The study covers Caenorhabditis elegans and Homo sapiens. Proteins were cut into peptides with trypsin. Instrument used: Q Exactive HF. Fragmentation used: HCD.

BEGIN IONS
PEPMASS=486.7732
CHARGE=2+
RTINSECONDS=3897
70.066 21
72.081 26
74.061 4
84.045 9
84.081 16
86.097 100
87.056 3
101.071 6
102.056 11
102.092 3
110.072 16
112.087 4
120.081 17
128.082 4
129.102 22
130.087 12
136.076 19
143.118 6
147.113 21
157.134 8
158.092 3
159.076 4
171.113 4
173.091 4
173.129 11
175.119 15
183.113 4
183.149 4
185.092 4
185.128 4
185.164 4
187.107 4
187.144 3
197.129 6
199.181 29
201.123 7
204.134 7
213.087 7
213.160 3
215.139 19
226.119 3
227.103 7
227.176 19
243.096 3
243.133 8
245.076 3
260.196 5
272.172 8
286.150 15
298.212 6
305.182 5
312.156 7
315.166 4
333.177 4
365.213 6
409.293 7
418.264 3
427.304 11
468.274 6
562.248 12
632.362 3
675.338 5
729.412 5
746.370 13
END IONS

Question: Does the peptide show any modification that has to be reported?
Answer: No, none.

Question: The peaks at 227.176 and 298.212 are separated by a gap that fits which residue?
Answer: The observed gap, 71.036, agrees with the residue mass of alanine (A), 71.037.

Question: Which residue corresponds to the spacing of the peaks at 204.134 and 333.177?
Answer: Observed 129.043, residue mass 129.043, matched to glutamate (E).

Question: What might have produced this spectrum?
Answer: LLAIGGDEGK - almost certain

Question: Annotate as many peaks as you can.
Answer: 84.045 (immonium E-H2O) | 84.081 (immonium K-NH3) | 86.097 (immonium L/I) | 102.056 (immonium E) | 129.102 (y1-H2O) | 130.087 (y1-NH3) | 147.113 (y1) | 187.107 (y2-NH3) | 199.181 (a2) | 204.134 (y2) | 227.176 (b2) | 298.212 (b3) | 315.166 (y3-H2O) | 333.177 (y3) | 562.248 (y6) | 675.338 (y7) | 746.370 (y8)

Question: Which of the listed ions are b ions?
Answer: b2 and b3.

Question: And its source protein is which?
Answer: U3 small nucleolar RNA-associated protein 15 homolog (CELE_Y23H5B.5, Q9N477, Caenorhabditis elegans), residues 96 to 105.